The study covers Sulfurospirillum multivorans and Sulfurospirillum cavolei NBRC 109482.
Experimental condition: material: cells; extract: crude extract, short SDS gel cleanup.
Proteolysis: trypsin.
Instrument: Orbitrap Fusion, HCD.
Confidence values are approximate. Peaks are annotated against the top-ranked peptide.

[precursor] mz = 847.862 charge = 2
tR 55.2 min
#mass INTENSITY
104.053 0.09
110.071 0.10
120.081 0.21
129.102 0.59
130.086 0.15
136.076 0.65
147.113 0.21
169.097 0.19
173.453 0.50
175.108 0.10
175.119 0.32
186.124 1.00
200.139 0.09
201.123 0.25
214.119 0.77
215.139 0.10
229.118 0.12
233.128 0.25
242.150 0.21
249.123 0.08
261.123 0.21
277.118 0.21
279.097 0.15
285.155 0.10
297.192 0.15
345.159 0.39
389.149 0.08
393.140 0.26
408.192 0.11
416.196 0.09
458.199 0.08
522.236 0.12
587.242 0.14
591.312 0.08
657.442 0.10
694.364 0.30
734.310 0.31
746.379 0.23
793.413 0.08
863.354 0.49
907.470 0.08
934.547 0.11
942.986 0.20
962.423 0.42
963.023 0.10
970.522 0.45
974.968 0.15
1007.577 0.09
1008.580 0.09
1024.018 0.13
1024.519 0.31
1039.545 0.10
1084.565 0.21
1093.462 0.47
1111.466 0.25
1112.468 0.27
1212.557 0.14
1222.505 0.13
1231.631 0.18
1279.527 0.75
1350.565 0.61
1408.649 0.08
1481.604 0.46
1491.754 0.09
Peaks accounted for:
175.119: y1
458.199: y4
587.242: y5
734.310: y6
863.354: y7
962.423: y8
1093.462: y9
1222.505: y10
1279.527: y11
1350.565: y12
1481.604: y13
214.119: b2
345.159: b3
416.196: b4
186.124: a2
201.123: VE-CO internal
229.118: VE internal
249.123: EF-CO internal
277.118: EF internal
389.149: MAGE internal
104.053: M immonium
120.081: F immonium
Proposed peptide: NVMAGEMVEFEN(-17.03)GER
ID confidence: 70%